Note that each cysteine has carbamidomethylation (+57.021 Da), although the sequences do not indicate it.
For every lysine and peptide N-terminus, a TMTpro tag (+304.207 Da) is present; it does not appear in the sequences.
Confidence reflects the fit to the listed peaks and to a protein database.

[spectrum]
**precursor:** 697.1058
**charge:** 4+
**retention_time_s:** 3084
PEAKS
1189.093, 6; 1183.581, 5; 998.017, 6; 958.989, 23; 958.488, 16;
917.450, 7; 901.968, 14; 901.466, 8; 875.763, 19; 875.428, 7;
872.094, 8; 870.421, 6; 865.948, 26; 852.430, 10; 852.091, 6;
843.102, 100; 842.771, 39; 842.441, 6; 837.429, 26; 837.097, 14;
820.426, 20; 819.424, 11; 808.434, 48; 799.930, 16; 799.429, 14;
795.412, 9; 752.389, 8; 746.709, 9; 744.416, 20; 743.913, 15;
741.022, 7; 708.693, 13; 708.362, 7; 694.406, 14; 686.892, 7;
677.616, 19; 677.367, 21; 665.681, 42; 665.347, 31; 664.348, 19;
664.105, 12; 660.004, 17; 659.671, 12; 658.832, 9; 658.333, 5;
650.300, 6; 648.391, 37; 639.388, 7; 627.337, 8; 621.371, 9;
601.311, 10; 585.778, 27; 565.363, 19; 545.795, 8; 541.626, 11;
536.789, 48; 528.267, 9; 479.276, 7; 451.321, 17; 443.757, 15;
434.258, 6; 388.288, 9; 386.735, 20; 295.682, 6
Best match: ERIS(+79.97)NADENMKDENK
Conf.: near certain
Modified residues: phosphorylation on S4 | Calculated mass: 2784.3935 Da | Precursor mass error: +0.2 ppm | Backbone bonds with an ion: 12 of 14 | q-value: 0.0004 | Order not fixed by the main ion series: I3-S4, K11-D12
Explained peaks: 295.682 [b2 2+]; 386.735 [b4-H3PO4 2+]; 434.258 [b1]; 443.757 [b5-H3PO4 2+]; 451.321 [y1]; 479.276 [b6-H3PO4 2+]; 528.267 [b6 2+]; 536.789 [b7-H3PO4 2+]; 565.363 [y2]; 585.778 [b7 2+]; 601.311 [y10 3+]; 621.371 [y5 2+]; 650.300 [b8 2+]; 658.333 [b9-H3PO4 2+]; 658.832 [b9-H3PO4 2+ 13C]; 686.892 [y6 2+]; 694.406 [y3]; 741.022 [b13 3+]; 743.913 [y7 2+]; 744.416 [y7 2+ 13C]; 799.429 [y8-H2O 2+]; 799.930 [y8-H2O 2+ 13C]; 808.434 [y8 2+]; 852.430 [b4-H2O]; 865.948 [y9 2+]; 901.466 [y10 2+]; 901.968 [y10 2+ 13C]; 958.488 [y11 2+]; 958.989 [y11 2+ 13C]

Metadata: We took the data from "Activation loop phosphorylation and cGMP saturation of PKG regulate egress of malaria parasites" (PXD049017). organism=Plasmodium falciparum 3D7. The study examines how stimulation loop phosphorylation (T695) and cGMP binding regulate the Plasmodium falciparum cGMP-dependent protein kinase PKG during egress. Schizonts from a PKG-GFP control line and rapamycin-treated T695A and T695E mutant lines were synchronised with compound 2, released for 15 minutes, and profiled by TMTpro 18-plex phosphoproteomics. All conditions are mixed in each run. Experimental condition: strain: 3D7; material: schizonts; treatment: compound 2 for 2 h then washout for 15 min; extract: phosphopeptides (SMOAC TiO2 and Fe-NTA), high pH reversed-phase fraction; tmt mix: PKG-GFP control, pkg T695A and pkg T695E lines (rapamycin treated), 3 biological x 2 technical replicates; fraction: 4. The proteins were cleaved with trypsin. MS2 spectra: CID, acquired on Orbitrap Eclipse.